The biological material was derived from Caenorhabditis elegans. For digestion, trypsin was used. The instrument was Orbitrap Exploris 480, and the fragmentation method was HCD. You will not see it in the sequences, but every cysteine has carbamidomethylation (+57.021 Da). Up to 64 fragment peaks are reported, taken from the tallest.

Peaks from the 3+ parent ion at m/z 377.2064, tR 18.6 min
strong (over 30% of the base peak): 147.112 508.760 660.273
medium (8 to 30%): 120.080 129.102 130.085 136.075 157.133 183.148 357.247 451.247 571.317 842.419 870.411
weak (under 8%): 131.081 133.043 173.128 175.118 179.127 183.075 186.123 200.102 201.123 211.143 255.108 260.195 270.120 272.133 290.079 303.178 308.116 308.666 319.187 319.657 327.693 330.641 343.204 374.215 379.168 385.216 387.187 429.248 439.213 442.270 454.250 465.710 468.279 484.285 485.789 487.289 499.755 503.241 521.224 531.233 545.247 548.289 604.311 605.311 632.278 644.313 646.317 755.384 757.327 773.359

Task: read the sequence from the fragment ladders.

The precursor m/z of 377.2064 at charge 3+ translates to a neutral mass of 1128.597 Da.

y series, C-terminal residue first, counted from water plus a proton (19.018):
y1 147.112: +128.094 = K
y2 260.195: +113.083 = L/I
y3 357.247: +97.052 = P
y5 646.317: +289.070 = perhaps C(+57.02) + E (order unknown)
Remaining mass between the last y ion and MH+: 483.29 = a gap, left open

Series: b; read from: N-terminus; start: a proton (1.007):
b(n) 385.216: +384.209 = a gap, left open
b(n) 484.285: +99.069 = V
b(n) 644.313: +160.028 = C(+57.02)
b(n) 773.359: +129.046 = E
b(n) 870.411: +97.052 = P
Going from the last b ion to the whole peptide (MH+ minus water): 241.18 = perhaps K + L/I (order unknown)

Partial sequence: (384.209 Da)VCEPLK. L stands for leucine or isoleucine, which have the same mass.

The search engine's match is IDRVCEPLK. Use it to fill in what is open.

IDR weighs 384.212, for the gap of 384.209.
Calculated mass 1128.596 Da; observed 1128.597 Da.

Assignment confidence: 99%
Fragment matches: y1 = 147.11, y2 = 260.20, y3 = 357.25, y3^2 = 179.13, y5 = 646.32, y7^2 = 451.25, y8^2 = 508.76, b3 = 385.22, b4 = 484.29, b5 = 644.31, b6 = 773.36, b7 = 870.41, y1-H2O = 129.10, y1-NH3 = 130.09, y4-H2O = 468.28, y8-H2O^2 = 499.76, a2 = 201.12, a7 = 842.42, internal PL-CO = 183.15, internal PL = 211.14, internal DR = 272.13, internal CE = 290.08, internal DRVC = 531.23, internal RVCE = 545.25, immonium C(cam) = 133.04